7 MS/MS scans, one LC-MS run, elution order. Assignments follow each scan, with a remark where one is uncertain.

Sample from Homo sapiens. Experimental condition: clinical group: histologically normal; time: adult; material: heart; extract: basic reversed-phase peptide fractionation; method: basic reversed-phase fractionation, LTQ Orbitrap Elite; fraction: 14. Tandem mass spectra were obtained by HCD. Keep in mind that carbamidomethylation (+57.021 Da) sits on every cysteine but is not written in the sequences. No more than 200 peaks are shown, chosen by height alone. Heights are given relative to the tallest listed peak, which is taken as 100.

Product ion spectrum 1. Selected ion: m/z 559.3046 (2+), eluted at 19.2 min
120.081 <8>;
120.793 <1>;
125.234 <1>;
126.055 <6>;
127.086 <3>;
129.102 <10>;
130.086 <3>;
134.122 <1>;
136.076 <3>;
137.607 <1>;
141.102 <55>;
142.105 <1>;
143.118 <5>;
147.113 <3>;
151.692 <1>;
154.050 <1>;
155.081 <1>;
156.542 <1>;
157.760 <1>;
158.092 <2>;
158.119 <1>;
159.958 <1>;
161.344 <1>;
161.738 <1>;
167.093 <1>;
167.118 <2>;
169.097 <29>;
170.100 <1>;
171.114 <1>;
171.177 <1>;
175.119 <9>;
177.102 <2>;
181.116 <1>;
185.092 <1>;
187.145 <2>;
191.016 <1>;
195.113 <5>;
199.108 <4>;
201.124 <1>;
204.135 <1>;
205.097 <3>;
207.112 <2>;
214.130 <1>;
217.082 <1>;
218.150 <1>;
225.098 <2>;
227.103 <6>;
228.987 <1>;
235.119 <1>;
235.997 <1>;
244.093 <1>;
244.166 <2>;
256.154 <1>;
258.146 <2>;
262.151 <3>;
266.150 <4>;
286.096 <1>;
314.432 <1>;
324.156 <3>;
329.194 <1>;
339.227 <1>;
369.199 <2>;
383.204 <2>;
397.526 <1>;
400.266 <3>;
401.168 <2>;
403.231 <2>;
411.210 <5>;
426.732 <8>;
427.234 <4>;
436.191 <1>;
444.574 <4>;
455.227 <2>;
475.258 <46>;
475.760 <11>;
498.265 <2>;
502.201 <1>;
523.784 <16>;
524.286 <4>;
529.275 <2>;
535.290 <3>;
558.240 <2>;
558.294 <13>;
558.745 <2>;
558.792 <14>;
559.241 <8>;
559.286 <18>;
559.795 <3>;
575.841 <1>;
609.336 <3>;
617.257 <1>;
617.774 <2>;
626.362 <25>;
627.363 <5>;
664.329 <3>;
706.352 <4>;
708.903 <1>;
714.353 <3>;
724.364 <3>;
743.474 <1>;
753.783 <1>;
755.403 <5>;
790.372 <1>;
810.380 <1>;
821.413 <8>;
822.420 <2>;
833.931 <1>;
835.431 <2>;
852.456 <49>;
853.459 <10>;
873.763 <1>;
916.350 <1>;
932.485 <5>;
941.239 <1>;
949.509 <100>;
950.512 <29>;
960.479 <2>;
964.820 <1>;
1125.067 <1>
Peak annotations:
147.113 y1+ +K
244.166 y2+ +P
400.266 y3+ +R
626.362 y5+ +PE
755.403 y6+ +E
852.456 y7+ +P
426.732 y7++
949.509 y8+ +P
475.258 y8++
523.784 y9++ +P
169.097 b2+ +AP
266.150 b3+ +P
129.102 y1-H2O+
130.086 y1-NH3+
609.336 y5-NH3+
369.199 y6-H2O++
835.431 y7-NH3+
932.485 y8-NH3+
141.102 a2+
167.118 internal-PP-CO
195.113 internal-PP
199.108 internal-PE-CO
227.103 internal-PE
324.156 internal-PPE
383.204 internal-PER
706.352 internal-PPEPER
142.105 a2+ isotope
170.100 b2+ isotope
427.234 y7++ isotope
475.760 y8++ isotope
524.286 y9++ isotope
627.363 y5+ isotope
853.459 y7+ isotope
950.512 y8+ isotope
Candidate: APPPEPERPK
Reliability: near certain, 99%
Mods: none
Chemical formula: C50H80N14O15
Monoisotopic mass: 1116.5928 Da
Protein: Myosin light chain 3 (MYL3, P08590)
Position in protein: 24-33
Order not fixed by the main ion series: P6-E7

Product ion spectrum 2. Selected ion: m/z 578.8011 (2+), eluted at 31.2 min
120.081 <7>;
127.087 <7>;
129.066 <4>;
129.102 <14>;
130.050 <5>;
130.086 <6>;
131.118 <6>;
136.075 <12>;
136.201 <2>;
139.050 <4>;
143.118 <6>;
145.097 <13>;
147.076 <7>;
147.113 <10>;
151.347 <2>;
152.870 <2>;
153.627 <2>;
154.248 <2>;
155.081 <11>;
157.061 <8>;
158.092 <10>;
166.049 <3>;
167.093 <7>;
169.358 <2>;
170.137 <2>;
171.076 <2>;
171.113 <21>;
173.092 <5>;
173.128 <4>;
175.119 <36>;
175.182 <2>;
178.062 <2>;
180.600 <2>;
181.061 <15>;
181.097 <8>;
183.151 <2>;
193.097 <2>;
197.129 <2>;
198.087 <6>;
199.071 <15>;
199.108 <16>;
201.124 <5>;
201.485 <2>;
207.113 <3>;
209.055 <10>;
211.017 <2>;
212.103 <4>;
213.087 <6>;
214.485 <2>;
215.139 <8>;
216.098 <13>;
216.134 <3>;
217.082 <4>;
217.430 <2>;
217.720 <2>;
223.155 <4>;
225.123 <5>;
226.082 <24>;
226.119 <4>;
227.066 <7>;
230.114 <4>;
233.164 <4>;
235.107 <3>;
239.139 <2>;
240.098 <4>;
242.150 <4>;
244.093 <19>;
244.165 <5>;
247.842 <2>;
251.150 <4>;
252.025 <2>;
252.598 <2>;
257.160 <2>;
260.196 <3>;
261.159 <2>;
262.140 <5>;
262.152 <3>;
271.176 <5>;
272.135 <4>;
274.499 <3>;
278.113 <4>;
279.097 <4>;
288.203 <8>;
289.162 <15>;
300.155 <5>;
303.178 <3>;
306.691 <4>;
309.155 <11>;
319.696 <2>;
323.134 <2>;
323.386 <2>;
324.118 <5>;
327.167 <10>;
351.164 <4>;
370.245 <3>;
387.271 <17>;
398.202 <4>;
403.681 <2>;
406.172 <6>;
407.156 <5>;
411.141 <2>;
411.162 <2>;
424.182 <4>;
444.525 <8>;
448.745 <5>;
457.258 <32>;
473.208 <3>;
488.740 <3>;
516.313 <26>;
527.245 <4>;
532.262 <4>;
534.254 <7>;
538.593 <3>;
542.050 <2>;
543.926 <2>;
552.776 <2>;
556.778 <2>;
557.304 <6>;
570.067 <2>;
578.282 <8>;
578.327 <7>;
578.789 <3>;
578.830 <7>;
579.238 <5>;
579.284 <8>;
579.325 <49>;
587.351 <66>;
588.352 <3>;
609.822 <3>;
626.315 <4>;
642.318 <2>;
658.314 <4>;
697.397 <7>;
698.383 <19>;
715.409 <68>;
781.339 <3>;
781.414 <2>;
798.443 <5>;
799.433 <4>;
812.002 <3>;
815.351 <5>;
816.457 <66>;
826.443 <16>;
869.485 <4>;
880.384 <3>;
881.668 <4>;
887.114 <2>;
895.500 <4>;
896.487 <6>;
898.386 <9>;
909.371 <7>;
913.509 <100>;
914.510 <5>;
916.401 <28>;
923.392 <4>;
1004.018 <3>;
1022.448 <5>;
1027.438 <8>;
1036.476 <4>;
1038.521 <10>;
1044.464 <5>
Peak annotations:
175.119 y1+ +R
288.203 y2+ +L
387.271 y3+ +V
516.313 y4+ +E
587.351 y5+ +A
715.409 y6+ +Q
816.457 y7+ +T
913.509 y8+ +P
457.258 y8++
244.093 b2+ +QN[Deamidated]
158.092 y1-NH3+
271.176 y2-NH3+
370.245 y3-NH3+
697.397 y6-H2O+
698.383 y6-NH3+
798.443 y7-H2O+
799.433 y7-NH3+
895.500 y8-H2O+
896.487 y8-NH3+
448.745 y8-NH3++
226.082 b2-H2O+
227.066 b2-NH3+
323.134 b3-H2O+
324.118 b3-NH3+
424.182 b4-H2O+
216.098 a2+
171.113 internal-PT-CO
181.097 internal-PT-H2O
199.108 internal-PT
212.103 internal-TQ-H2O
213.087 internal-N[Deamidated]P
230.114 internal-TQ
300.155 internal-AEV
309.155 internal-PTQ-H2O
327.167 internal-PTQ
398.202 internal-PTQA
527.245 internal-PTQAE
626.315 internal-PTQAEV
588.352 y5+ isotope
914.510 y8+ isotope
Candidate: QN[Deamidated]PTQAEVLR
Reliability: likely, 65%
Other contenders: Q[Deamidated]NPTQAEVLR (long shot, 30%)
Positional isomers that this scan does not fully resolve.
Protein: Myosin light chain 3 (MYL3, P08590)
Position in protein: 85-94

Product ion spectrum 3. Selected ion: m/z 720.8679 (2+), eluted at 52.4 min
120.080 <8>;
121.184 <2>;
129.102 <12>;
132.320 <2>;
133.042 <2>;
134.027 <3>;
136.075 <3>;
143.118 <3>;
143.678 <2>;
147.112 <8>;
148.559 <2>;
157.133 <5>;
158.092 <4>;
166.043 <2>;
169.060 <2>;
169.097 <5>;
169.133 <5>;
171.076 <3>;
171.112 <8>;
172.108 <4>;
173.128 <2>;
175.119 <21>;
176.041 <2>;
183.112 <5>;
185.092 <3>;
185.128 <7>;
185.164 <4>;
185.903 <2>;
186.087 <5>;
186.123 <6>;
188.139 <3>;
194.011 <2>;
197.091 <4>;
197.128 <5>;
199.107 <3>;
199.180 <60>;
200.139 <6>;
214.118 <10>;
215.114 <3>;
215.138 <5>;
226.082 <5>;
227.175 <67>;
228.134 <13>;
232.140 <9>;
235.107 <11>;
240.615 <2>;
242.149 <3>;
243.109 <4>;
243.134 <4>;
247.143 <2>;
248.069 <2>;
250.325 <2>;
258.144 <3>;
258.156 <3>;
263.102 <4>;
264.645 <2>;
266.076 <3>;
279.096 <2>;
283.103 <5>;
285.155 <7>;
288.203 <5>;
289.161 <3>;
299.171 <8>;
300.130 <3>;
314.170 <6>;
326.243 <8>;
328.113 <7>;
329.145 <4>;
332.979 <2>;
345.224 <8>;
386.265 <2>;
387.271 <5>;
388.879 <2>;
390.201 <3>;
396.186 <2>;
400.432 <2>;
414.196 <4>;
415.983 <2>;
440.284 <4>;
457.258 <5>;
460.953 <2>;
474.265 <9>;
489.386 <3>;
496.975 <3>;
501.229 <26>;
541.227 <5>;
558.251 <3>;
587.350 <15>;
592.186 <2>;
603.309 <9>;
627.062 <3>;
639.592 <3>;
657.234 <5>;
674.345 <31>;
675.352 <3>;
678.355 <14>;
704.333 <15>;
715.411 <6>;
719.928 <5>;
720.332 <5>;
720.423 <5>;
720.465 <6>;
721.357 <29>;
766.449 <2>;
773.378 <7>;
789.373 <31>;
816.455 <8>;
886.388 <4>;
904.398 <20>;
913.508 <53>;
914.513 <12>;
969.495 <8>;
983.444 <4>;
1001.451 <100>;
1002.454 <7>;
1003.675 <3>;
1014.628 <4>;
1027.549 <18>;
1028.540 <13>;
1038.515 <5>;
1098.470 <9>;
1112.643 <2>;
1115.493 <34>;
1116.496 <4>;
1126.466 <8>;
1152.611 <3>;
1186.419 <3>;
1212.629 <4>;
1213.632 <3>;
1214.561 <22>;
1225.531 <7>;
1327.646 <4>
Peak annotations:
175.119 y1+ +R
232.140 y2+ +G
345.224 y3+ +L
474.265 y4+ +E
603.309 y5+ +E
674.345 y6+ +A
789.373 y7+ +D
904.398 y8+ +D
1001.451 y9+ +P
501.229 y9++
1115.493 y10+ +N
558.251 y10++
1214.561 y11+ +V
1327.646 y12+ +L
227.175 b2+ +LL
326.243 b3+ +V
440.284 b4+ +N
158.092 y1-NH3+
215.114 y2-NH3+
886.388 y8-H2O+
983.444 y9-H2O+
1098.470 y10-NH3+
199.180 a2+
143.118 internal-LG-CO
171.112 internal-LG
186.123 internal-VN-CO
214.118 internal-VN
215.138 internal-EL-CO
243.134 internal-EL
328.113 internal-PDD
657.234 internal-PDDAEE
675.352 y6+ isotope
1002.454 y9+ isotope
1116.496 y10+ isotope
Candidate: LLVNPDDAEELGR
Reliability: near certain, 99%
Mods: none
Chemical formula: C61H101N17O23
Monoisotopic mass: 1439.7256 Da
Protein: Probable D-lactate dehydrogenase, mitochondrial (LDHD, Q86WU2)
Position in protein: 431-443
Order not fixed by the main ion series: none

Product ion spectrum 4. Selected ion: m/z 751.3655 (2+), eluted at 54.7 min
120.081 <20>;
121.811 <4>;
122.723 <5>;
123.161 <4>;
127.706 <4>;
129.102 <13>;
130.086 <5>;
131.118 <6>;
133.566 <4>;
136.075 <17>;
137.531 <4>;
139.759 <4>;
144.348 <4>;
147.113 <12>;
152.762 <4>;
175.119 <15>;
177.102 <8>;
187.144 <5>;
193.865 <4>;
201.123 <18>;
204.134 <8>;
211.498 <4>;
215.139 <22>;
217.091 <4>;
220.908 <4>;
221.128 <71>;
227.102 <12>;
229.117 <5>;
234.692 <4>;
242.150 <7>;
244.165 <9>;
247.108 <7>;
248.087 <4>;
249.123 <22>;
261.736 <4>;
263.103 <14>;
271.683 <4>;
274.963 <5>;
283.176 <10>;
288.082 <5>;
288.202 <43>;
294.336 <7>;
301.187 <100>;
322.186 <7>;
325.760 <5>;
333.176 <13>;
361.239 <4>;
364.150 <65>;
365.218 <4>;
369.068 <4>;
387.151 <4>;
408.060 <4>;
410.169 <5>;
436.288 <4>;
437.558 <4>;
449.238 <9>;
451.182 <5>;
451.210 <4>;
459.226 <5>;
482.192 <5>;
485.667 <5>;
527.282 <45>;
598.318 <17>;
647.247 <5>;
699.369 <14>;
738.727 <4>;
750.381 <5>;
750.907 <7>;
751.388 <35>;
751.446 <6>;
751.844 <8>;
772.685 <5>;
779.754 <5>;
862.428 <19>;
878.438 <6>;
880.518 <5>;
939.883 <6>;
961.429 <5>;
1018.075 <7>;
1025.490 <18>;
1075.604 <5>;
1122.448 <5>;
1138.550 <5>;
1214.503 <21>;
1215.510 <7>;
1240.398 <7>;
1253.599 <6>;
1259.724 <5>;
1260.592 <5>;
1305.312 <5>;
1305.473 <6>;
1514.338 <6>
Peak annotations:
147.113 y1+ +K
204.134 y2+ +G
301.187 y3+ +P
527.282 y5+ +PE
598.318 y6+ +A
699.369 y7+ +T
862.428 y8+ +Y
1025.490 y9+ +Y
1253.599 y11+ +DI
249.123 b2+ +TF
364.150 b3+ +D
129.102 y1-H2O+
130.086 y1-NH3+
283.176 y3-H2O+
459.226 b4-H2O+
221.128 a2+
201.123 internal-DI-CO
227.102 internal-PE
229.117 internal-DI
263.103 internal-FD
120.081 imm(F)
136.075 imm(Y)
Candidate: TFDIYYTAPEPGK
Reliability: near certain, 99%
Mods: none
Chemical formula: C71H100N14O22
Monoisotopic mass: 1500.7137 Da
Protein: Filamin-C (FLNC, Q14315)
Position in protein: 1701-1713
Order not fixed by the main ion series: T1-F2, P9-E10

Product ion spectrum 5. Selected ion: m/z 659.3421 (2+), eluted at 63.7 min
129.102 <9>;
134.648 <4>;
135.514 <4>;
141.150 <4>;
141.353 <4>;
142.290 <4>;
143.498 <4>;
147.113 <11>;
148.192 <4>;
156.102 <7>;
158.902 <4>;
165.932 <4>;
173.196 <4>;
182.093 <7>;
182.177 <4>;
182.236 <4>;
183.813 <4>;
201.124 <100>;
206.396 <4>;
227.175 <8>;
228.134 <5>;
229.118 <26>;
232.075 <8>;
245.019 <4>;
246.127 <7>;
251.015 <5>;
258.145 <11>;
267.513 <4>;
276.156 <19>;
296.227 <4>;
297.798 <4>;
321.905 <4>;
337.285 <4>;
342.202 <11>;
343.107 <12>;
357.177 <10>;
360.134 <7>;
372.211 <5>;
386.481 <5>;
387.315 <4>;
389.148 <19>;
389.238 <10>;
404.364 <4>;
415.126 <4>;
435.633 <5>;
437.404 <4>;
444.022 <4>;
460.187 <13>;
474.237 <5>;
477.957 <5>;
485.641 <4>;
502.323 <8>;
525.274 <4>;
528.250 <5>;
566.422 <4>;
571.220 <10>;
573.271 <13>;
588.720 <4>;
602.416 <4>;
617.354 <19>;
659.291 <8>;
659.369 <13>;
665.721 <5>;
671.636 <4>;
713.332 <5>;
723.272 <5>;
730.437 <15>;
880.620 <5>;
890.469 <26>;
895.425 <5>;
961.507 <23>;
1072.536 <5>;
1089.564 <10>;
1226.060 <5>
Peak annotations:
147.113 y1+ +K
276.156 y2+ +E
389.238 y3+ +I
502.323 y4+ +L
617.354 y5+ +D
730.437 y6+ +I
890.469 y7+ +C
961.507 y8+ +A
1089.564 y9+ +Q
229.118 b2+ +DL
357.177 b3+ +Q
129.102 y1-H2O+
258.145 y2-H2O+
372.211 y3-NH3+
1072.536 y9-NH3+
571.220 b5-NH3+
201.124 a2+
227.175 internal-LI
232.075 internal-AC
342.202 internal-IDL
360.134 internal-QAC
389.148 internal-CID
460.187 internal-ACID
Candidate: DLQACIDLIEK
Reliability: near certain, 99%
Mods: only the fixed ones
Chemical formula: C56H96N14O20S
Monoisotopic mass: 1316.6646 Da
Order not fixed by the main ion series: D1-L2

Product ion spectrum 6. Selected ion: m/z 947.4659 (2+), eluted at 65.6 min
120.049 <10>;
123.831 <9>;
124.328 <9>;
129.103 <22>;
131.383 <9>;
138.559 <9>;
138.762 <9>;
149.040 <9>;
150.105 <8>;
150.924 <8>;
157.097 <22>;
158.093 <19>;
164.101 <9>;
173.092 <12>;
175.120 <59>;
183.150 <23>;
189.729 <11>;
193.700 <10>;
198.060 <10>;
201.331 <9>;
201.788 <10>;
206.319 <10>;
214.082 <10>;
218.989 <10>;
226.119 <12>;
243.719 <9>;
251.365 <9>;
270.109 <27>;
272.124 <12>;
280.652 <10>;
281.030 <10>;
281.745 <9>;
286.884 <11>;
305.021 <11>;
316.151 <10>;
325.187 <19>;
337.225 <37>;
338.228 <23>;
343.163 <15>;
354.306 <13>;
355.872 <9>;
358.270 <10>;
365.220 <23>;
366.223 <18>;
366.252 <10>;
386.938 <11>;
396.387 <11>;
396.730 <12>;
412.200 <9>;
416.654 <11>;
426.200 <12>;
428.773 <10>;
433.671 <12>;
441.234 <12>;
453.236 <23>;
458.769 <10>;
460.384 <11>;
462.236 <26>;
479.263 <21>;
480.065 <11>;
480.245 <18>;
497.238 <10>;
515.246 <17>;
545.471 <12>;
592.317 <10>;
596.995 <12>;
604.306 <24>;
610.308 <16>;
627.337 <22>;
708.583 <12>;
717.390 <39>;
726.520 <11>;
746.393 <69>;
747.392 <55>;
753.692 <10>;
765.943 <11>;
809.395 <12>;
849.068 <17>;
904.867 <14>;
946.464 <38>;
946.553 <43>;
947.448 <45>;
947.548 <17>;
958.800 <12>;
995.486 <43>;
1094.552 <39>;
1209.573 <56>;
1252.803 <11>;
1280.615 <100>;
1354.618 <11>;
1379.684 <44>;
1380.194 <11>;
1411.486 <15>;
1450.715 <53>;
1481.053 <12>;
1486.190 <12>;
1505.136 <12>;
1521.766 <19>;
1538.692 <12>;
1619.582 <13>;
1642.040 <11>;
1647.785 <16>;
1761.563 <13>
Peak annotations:
175.120 y1+ +R
604.306 y5+
717.390 y6+ +I
995.486 y8+ +YD
1094.552 y9+ +V
1209.573 y10+ +D
1280.615 y11+ +A
1379.684 y12+ +V
1450.715 y13+ +A
1521.766 y14+ +A
157.097 b2+ +GV
272.124 b3+ +D
515.246 b6+ +TAA
158.093 y1-NH3+
426.200 b5-H2O+
497.238 b6-H2O+
129.103 a2+
316.151 internal-VDT
343.163 internal-NID
Candidate: GVDTAAVADVYDISNIDR
Reliability: near certain, 99%
Mods: none
Chemical formula: C80H128N22O31
Monoisotopic mass: 1892.9116 Da
Protein: Creatine kinase S-type, mitochondrial (CKMT2, P17540)
Position in protein: 358-375
Order not fixed by the main ion series: G1-V2, Y11-D12, S14-D17

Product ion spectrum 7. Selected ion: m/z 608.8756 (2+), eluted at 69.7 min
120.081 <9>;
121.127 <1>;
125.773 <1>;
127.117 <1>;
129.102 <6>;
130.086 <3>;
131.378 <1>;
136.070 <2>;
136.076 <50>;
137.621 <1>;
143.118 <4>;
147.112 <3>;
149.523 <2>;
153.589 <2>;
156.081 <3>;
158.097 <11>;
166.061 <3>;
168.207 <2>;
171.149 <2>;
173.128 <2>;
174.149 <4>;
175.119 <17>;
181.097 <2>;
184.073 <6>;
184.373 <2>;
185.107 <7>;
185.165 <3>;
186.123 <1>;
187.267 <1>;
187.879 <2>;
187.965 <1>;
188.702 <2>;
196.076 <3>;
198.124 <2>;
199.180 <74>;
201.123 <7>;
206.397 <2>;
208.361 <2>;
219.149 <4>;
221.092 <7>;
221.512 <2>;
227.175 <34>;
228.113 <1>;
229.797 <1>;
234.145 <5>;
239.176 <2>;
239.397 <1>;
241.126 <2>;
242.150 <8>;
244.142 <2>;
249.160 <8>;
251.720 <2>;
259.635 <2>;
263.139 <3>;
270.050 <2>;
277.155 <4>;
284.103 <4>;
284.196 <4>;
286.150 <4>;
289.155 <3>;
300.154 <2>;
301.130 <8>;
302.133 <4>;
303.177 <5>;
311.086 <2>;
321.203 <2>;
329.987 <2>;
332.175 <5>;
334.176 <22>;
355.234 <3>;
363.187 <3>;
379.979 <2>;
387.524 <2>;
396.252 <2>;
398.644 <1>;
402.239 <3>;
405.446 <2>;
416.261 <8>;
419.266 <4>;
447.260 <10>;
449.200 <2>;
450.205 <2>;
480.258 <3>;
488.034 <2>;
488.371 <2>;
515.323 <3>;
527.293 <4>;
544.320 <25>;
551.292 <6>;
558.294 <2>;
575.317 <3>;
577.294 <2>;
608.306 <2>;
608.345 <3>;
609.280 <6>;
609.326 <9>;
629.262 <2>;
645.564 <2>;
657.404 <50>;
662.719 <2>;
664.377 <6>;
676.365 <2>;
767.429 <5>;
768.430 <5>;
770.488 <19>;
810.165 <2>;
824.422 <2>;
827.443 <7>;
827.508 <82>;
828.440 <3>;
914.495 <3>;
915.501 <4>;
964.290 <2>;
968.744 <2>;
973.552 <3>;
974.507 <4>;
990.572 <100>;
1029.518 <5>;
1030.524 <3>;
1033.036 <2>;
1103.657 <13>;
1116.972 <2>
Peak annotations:
175.119 y1+ +R
303.177 y2+ +Q
416.261 y3+ +L
544.320 y4+ +Q
657.404 y5+ +L
770.488 y6+ +I
827.508 y7+ +G
990.572 y8+ +Y
1103.657 y9+ +L
227.175 b2+ +LL
447.260 b4+ +YG
286.150 y2-NH3+
527.293 y4-NH3+
973.552 y8-NH3+
199.180 a2+
419.266 a4+
221.092 internal-YG
242.150 internal-LQ
249.160 internal-LY-CO
277.155 internal-LY
284.196 internal-GIL
334.176 internal-LYG
355.234 internal-ILQ
136.076 imm(Y)
Candidate: LLYGILQLQR
Reliability: near certain, 99%
Mods: none
Chemical formula: C57H97N15O14
Monoisotopic mass: 1215.7339 Da
Protein: NADH dehydrogenase [ubiquinone] iron-sulfur protein 7, mitochondrial (NDUFS7, O75251)
Position in protein: 190-199
Order not fixed by the main ion series: none